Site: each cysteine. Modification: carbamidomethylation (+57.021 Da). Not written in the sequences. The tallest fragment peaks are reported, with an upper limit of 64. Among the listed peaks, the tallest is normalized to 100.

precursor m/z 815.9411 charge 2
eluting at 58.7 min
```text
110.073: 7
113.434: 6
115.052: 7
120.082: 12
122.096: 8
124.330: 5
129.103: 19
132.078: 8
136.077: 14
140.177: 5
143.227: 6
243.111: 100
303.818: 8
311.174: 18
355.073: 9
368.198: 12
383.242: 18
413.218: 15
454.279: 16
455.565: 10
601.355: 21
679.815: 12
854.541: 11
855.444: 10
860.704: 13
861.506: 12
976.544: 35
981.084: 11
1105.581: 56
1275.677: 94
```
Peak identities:
383.242 y3 +HVK
454.279 y4 +A
601.355 y5 +F
861.506 y7 +FI
976.544 y8 +D
1105.581 y9 +E
1275.677 y11 +GL
115.052 b2 +GG
243.111 b3 +Q
413.218 b5 +LG
129.103 y1-H2O
110.073 imm. H
120.082 imm. F
First choice: GGQLGLEDFIFAHVK
Estimated confidence: 50%
Competing matches: GGQIGLEDFIFAHVK (prob. 50%)

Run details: The sample was taken from Homo sapiens. Fragmentation | HCD.